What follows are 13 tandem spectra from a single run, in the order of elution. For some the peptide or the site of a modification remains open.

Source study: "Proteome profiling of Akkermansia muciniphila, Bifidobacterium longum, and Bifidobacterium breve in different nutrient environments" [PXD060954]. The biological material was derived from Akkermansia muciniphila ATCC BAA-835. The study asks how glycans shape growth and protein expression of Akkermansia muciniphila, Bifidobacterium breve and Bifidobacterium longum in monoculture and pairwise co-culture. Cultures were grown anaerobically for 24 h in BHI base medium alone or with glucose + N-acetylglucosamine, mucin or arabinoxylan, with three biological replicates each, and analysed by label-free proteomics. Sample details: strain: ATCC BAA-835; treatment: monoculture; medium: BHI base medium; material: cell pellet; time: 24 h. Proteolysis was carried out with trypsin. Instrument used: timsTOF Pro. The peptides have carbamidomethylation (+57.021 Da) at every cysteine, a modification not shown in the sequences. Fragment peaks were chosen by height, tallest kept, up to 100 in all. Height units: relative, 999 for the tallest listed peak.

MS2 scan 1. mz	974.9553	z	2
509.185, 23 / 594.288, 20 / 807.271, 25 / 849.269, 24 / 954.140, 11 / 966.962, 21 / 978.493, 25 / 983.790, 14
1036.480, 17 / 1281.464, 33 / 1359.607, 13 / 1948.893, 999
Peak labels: y10 (1036.480) | b4 (509.185) | b11 (1359.607) | precursor (1948.893)
Putative IDs:
  EYTDIKYETTDDGSIAK, probability 0.60

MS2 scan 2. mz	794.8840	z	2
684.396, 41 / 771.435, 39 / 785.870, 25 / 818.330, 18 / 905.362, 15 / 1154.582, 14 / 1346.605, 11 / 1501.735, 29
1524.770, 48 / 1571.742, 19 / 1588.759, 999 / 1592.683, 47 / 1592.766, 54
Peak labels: y6 (684.396) | y7 +S (771.435) | y14 (1501.735) | b8 (818.330) | b9 +S (905.362) | precursor-H2O^2 (785.870) | precursor (1588.759)
Putative IDs:
  SPGSM[+15.9949]DNISPEIVAR, probability 0.60

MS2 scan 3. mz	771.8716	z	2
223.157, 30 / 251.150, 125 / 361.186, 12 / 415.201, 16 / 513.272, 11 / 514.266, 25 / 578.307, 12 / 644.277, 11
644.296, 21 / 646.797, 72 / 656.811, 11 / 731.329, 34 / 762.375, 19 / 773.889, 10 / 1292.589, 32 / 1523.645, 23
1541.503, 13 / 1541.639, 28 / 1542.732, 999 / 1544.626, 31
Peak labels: y3 +EGR (361.186) | y6 +PAD (644.296) | y7 +S (731.329) | y12 (1292.589) | y12^2 (646.797) | b2 +HL (251.150) | b5 +PVM (578.307) | a2 (223.157) | precursor (1542.732)
Putative IDs:
  HLPVMAYSPADEGR, probability 0.45
  HIPVMAYSPADEGR, probability 0.45
Leucine and isoleucine cannot be told apart here.

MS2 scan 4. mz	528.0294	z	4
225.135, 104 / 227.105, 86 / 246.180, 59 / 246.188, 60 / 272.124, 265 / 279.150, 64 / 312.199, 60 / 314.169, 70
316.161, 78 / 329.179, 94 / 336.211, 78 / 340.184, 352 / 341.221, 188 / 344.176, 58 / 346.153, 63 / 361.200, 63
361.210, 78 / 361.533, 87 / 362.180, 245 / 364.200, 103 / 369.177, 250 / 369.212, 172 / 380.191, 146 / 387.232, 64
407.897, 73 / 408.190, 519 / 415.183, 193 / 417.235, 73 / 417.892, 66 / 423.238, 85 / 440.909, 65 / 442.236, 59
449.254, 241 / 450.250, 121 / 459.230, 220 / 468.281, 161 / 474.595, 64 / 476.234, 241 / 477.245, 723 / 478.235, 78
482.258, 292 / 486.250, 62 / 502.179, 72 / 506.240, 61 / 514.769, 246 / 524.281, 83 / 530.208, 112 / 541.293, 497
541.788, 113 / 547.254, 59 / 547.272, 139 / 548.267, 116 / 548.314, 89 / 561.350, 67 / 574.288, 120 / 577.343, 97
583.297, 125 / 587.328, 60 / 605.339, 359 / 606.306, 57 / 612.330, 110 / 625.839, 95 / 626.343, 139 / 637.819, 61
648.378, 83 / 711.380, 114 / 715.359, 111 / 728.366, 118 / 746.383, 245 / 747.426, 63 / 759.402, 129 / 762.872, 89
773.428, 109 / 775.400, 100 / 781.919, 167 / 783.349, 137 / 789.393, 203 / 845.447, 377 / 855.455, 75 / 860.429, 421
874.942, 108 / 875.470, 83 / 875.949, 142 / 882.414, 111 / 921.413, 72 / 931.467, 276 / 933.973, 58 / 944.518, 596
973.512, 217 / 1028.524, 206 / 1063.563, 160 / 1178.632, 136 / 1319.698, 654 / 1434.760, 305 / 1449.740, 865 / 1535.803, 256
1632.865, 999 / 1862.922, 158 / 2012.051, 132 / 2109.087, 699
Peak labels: y2 +VK (246.180) | y3 +D (361.210) | y4 +D (476.234) | y5 +A (547.272) | y7 +EI (789.393) | y8 +A (860.429) | y9 +A (931.467) | y10 +P (1028.524) | y10^2 (514.769) | y11^2 +H (583.297) | y14 +AVV (1434.760) | y15 +T (1535.803) | y16 +P (1632.865) | y19 +EIH (2012.051) | b2 +PE (227.105) | b3 +I (340.184) | b4 +H (477.245) | b5 +P (574.288) | b7 +TA (746.383) | b8 +V (845.447) | b9 +V (944.518) | b10^2 +H (541.293) | b10^3 (361.200) | b11 +P (1178.632) | b12^3 +A (417.235) | b13^3 +A (440.909) | b14 +E (1449.740) | b15^2 +I (781.919) | b17^2 +AD (874.942) | y3-NH3 (344.176) | y15-H2O^2 (759.402) | b4-H2O (459.230) | b7-H2O (728.366) | b10-H2O (1063.563) | precursor (2109.087) | AAE internal (272.124) | AEI internal (314.169) | EIH-H2O internal (362.180) | PAAE internal (369.177) | PTAV internal (369.212) | EIH internal (380.191) | IADD internal (415.183) | PTAVV internal (468.281) | PAAEI internal (482.258) | PTAVVH internal (605.339)
Putative IDs:
  PEIHPTAVVHPAAEIADDVK, probability 0.99
Explained intensity: 65% | Bond coverage: 18 of 19 | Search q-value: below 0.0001

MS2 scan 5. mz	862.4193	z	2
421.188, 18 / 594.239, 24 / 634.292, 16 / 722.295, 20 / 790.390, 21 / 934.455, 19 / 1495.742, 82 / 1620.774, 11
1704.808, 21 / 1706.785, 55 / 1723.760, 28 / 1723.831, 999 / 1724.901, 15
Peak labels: y3 +MDR (421.188) | y5 +NV (634.292) | y7 +GV (790.390) | y13 (1495.742) | b5 (594.239) | b6 +Q (722.295) | b8 +VI (934.455) | precursor (1723.831)
Putative IDs:
  NNPHMQVIGVNVMDR, probability 0.90
Explained intensity: 90% | Bond coverage: 6 of 14 | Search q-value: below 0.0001

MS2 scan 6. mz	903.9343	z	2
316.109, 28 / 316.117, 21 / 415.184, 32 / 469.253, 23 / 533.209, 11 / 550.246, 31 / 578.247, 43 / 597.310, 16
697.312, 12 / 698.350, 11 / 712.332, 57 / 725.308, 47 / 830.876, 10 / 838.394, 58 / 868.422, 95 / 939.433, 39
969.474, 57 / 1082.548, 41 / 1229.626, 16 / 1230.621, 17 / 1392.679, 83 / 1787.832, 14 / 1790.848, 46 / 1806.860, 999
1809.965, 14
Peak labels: y4 (469.253) | y5 +Q (597.310) | y6 +D (712.332) | y8 +GV (868.422) | y9 +T (969.474) | y10 +L (1082.548) | y11 +F (1229.626) | y12 +Y (1392.679) | b3 +GEE (316.117) | b4 +V (415.184) | b5 +Y (578.247) | b6 +F (725.308) | b7 +L (838.394) | b8 +T (939.433) | b15^2 (830.876) | a5 (550.246) | a6 (697.312) | precursor (1806.860) | y11 iso1 (1230.621)
Putative IDs:
  GEEVYFLTGVDQHGQK, probability 0.99
Explained intensity: 93% | Bond coverage: 10 of 15 | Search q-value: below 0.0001

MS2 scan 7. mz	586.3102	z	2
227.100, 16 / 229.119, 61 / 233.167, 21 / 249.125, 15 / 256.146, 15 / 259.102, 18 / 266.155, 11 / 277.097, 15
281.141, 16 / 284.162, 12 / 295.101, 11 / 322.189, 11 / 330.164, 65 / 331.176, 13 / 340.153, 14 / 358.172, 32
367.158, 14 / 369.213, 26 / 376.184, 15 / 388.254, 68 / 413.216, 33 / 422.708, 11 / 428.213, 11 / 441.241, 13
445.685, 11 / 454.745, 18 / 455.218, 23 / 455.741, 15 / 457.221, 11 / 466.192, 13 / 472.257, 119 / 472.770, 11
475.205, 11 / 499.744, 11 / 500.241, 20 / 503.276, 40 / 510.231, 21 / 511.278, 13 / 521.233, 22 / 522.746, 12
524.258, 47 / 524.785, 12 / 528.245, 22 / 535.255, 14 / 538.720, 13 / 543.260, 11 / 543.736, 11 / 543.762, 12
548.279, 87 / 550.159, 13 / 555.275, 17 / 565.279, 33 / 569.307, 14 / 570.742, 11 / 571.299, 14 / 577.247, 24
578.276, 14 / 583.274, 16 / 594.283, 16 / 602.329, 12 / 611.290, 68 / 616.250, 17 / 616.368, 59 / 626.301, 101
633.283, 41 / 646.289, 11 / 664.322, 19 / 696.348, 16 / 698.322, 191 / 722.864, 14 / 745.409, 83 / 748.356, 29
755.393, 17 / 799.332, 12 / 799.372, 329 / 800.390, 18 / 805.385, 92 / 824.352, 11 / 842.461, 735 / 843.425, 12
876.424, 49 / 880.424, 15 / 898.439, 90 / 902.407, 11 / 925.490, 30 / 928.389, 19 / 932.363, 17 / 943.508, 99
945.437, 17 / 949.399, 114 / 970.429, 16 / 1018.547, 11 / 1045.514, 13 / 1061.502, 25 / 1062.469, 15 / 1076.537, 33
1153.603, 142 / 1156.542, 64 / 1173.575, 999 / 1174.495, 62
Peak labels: y4 (388.254) | y5 +D (503.276) | y6 +I (616.368) | y7 +E (745.409) | y8 +P (842.461) | y9 +T (943.508) | y9^2 (472.257) | b2 +DL (229.119) | b3 +T (330.164) | y8-NH3^2 (413.216) | y9-H2O (925.490) | PEIDAG internal (583.274)
Putative IDs:
  DLTPEIDAGLK, probability 0.99
Explained intensity: 28% | Bond coverage: 6 of 10 | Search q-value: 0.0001

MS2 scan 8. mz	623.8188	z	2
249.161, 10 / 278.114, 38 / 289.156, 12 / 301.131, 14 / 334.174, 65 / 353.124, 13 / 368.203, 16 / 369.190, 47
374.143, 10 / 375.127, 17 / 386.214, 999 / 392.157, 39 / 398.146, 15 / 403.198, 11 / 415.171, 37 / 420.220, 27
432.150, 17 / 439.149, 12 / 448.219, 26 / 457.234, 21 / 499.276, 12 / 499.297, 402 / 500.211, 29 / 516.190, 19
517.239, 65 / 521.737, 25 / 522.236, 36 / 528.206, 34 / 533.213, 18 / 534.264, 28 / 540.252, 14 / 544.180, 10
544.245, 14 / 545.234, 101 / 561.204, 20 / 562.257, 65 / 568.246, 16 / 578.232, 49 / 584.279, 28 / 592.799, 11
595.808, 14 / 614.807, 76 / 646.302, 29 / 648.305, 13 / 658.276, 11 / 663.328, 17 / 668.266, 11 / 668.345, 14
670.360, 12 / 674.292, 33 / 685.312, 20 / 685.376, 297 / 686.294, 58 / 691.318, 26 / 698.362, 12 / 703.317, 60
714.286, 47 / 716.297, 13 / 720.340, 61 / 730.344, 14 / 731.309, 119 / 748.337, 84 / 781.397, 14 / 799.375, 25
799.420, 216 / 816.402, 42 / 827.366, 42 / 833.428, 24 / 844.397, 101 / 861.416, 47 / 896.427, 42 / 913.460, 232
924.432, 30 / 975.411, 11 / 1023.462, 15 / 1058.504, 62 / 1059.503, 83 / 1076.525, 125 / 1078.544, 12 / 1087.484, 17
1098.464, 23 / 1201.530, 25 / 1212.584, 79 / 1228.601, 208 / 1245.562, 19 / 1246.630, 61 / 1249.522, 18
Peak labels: y3 +PNR (386.214) | y4 +I (499.297) | y5 +W (685.376) | y6 +N (799.420) | y7 +N (913.460) | y7^2 (457.234) | y8 +Y (1076.525) | b3 +GLY (334.174) | b4 +N (448.219) | b5 +N (562.257) | b6 +W (748.337) | b7 +I (861.416) | y3-H2O (368.203) | y3-NH3 (369.190) | y5-NH3 (668.345) | y7-NH3 (896.427) | y8-NH3 (1059.503) | b5-H2O (544.245) | b5-NH3 (545.234) | b6-NH3 (731.309) | b7-NH3 (844.397) | a4 (420.220) | a5 (534.264) | a6 (720.340) | a7 (833.428) | precursor-H2O^2 (614.807) | precursor (1246.630) | YN internal (278.114) | YNN internal (392.157) | NNW internal (415.171) | YNNW internal (578.232)
Putative IDs:
  GLYNNWIPNR, probability 0.99
Explained intensity: 70% | Bond coverage: 6 of 9 | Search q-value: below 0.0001

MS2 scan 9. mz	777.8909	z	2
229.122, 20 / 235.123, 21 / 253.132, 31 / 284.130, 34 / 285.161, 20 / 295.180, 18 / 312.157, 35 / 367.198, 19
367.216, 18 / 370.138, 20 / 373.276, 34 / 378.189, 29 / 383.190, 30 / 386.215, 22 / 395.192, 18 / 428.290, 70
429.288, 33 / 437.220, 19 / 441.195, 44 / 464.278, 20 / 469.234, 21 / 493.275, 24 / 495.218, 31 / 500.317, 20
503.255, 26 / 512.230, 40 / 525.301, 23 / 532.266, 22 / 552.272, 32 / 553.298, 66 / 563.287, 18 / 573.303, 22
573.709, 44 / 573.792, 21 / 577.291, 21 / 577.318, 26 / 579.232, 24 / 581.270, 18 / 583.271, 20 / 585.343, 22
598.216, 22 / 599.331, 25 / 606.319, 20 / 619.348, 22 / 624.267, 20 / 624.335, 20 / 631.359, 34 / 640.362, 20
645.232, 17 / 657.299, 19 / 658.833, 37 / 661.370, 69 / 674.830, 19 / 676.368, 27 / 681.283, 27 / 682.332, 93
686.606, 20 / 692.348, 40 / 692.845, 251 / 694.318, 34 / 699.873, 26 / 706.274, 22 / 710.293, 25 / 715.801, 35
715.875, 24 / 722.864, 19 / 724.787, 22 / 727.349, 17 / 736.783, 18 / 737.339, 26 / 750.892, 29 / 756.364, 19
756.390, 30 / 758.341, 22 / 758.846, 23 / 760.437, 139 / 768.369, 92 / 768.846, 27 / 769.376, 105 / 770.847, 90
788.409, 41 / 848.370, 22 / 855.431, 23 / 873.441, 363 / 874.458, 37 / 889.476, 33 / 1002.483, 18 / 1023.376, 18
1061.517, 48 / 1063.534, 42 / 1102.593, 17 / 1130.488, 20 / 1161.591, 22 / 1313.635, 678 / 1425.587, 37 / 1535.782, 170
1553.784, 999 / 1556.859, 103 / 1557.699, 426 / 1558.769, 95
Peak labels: y6 (661.370) | y8 +PD (873.441) | y8^2 (437.220) | y9 +E (1002.483) | y12 +PDV (1313.635) | y13^2 +A (692.845) | b6 (553.298) | b7 +E (682.332) | y3-H2O (386.215) | y8-H2O (855.431) | a6 (525.301) | precursor-NH3^2 (769.376) | VAPD internal (383.190) | PDVE internal (441.195)
Putative IDs:
  AVAPDVEPDGISWAK, probability 0.90
Explained intensity: 30% | Bond coverage: 5 of 14 | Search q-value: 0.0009

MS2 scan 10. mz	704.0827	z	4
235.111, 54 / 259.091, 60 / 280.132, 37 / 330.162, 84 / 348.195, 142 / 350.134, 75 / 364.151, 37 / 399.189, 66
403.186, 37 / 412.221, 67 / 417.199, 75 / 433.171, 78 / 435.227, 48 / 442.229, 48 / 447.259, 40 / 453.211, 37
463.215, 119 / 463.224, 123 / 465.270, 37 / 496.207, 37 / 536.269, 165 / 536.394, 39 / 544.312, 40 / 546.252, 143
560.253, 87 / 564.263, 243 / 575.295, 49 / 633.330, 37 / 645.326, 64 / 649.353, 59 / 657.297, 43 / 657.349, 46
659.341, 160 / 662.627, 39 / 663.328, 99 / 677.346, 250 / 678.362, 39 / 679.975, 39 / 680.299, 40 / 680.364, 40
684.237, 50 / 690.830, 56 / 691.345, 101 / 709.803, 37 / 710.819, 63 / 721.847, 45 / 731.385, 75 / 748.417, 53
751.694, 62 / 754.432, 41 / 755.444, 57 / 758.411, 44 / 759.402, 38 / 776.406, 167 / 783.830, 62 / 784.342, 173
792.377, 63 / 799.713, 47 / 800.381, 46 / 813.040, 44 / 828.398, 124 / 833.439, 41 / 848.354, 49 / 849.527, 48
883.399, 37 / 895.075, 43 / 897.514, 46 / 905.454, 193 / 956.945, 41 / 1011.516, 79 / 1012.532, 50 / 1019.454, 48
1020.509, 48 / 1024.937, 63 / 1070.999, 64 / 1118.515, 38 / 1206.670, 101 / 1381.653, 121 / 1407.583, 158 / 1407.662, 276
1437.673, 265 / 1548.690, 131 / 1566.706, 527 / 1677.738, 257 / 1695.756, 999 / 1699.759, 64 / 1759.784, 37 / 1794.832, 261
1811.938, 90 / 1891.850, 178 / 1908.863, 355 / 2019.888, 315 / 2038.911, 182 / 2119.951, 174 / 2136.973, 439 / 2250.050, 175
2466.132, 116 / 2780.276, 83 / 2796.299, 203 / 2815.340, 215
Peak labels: y6 (691.345) | y7 +H (828.398) | y9 +AI (1012.532) | y10^2 +H (575.295) | y12^2 +CA (690.830) | y13 +G (1437.673) | y14 +E (1566.706) | y15 +E (1695.756) | y16 +V (1794.832) | y17 +N (1908.863) | y18^2 +E (1019.454) | y18^3 (679.975) | y19 +V (2136.973) | y20 +L (2250.050) | y21^3 +F (799.713) | b3 +LTD (330.162) | b4 +S (417.199) | b5 +F (564.263) | b6 +L (677.346) | b7 +V (776.406) | b8 +E (905.454) | b22^3 (813.040) | y13-NH3^2 (710.819) | y14-H2O (1548.690) | y15-H2O (1677.738) | y17-NH3 (1891.850) | y18-H2O (2019.888) | y19-NH3 (2119.951) | y22-H2O (2466.132) | b4-H2O (399.189) | b5-H2O (546.252) | b6-H2O (659.341) | b7-H2O (758.411) | a5 (536.269) | a6 (649.353) | a7 (748.417) | EE internal (259.091) | DSF internal (350.134) | VENV internal (442.229) | SFLV internal (447.259) | DSFL internal (463.215)
Putative IDs:
  LTDSFLVENVEEGCAHAIHNAEVMK, probability 0.60
  LTDSFLVENVEEGCAHALHNAEVMK, probability 0.35
Leucine and isoleucine cannot be told apart here.

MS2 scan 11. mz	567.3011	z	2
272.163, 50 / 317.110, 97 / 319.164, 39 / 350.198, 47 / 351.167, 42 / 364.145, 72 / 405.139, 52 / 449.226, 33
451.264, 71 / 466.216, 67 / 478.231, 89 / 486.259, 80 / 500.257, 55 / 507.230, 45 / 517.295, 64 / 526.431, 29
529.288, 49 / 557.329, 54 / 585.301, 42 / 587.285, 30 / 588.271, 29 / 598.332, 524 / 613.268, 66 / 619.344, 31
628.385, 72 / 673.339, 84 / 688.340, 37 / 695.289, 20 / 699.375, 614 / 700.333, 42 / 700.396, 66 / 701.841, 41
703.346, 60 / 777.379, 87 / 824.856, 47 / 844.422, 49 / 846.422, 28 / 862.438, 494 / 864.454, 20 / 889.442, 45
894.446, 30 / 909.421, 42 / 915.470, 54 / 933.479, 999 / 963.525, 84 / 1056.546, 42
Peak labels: y3 +LYR (451.264) | y4 +F (598.332) | y5 +T (699.375) | y5^2 (350.198) | y6 +Y (862.438) | y7 +A (933.479) | b3 +SIA (272.163) | y6-H2O (844.422) | y7-H2O (915.470)
Putative IDs:
  SIAYTFLYR, probability 0.99
Explained intensity: 60% | Bond coverage: 5 of 8 | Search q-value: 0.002

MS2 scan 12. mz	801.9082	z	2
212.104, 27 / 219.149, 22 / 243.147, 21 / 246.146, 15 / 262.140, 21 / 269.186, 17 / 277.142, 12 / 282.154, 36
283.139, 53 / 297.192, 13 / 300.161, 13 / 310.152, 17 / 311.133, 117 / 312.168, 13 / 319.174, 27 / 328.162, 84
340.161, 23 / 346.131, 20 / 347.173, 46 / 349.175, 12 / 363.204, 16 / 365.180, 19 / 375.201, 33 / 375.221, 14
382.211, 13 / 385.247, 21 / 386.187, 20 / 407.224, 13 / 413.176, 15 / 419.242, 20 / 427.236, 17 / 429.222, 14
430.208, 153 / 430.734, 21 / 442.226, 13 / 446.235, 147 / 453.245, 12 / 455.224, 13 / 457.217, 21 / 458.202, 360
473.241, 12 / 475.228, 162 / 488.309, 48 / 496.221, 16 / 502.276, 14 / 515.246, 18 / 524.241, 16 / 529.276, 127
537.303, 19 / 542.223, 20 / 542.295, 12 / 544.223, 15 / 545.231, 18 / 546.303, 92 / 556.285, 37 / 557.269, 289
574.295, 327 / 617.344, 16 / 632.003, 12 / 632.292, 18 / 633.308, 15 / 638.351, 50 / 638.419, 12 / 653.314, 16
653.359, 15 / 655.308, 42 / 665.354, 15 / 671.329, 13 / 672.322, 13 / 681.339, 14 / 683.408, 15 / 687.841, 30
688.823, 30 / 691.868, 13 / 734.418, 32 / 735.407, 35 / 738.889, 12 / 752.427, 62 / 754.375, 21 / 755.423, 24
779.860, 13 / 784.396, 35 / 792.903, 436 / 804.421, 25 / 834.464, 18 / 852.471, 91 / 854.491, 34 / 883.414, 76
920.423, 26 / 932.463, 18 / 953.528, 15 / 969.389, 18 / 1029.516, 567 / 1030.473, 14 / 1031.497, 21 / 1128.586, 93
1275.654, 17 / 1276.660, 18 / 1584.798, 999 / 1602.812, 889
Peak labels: y2 +DK (262.140) | y3 +L (375.221) | y4 +L (488.309) | y5 +E (617.344) | y7 +EW (932.463) | y8 +P (1029.516) | y9 +V (1128.586) | y10 +F (1275.654) | b4 (328.162) | b5 +F (475.228) | b6 +V (574.295) | b4-H2O (310.152) | b4-NH3 (311.133) | b5-H2O (457.217) | b5-NH3 (458.202) | b6-H2O (556.285) | b6-NH3 (557.269) | a6 (546.303) | precursor-H2O^2 (792.903) | precursor (1602.812) | GAFV internal (375.201) | PEW internal (413.176) | PEWE internal (542.223) | WELL internal (542.295) | PEWEL internal (655.308) | y10 iso1 (1276.660)
Putative IDs:
  QAGAFVPEWELLDK, probability 0.99
Explained intensity: 56% | Bond coverage: 8 of 13 | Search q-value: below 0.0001

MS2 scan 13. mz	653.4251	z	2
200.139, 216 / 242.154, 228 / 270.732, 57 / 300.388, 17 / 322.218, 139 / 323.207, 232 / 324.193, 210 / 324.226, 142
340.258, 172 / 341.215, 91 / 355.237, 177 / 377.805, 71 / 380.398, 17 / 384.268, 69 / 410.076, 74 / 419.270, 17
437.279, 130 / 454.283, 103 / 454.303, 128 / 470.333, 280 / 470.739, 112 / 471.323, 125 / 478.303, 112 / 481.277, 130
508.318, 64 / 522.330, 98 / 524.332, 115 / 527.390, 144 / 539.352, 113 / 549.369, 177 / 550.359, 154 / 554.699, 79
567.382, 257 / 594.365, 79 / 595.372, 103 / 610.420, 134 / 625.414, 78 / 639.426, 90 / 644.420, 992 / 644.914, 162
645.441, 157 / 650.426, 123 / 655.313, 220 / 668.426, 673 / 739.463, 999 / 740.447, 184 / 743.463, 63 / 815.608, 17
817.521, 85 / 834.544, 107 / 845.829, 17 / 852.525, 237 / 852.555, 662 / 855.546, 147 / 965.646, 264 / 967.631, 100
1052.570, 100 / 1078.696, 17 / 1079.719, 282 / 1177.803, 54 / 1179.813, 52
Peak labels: y4 (470.333) | y6 +PT (668.426) | y7 +A (739.463) | y8 +L (852.555) | y9 +L (965.646) | y11 +VI (1177.803) | b3 +QVI (341.215) | b4 +L (454.303) | b5 +L (567.382) | y6-H2O (650.426) | y8-H2O (834.544) | b3-H2O (323.207) | b3-NH3 (324.193) | b4-NH3 (437.279) | b5-H2O (549.369) | b5-NH3 (550.359) | a2 (200.139) | precursor-H2O^2 (644.420) | precursor-NH3^2 (644.914) | PLI internal (324.226) | ILL internal (340.258) | PTPLI internal (522.330)
Putative IDs:
  QVILLAPTPLIK, probability 0.99
Explained intensity: 61% | Bond coverage: 6 of 11 | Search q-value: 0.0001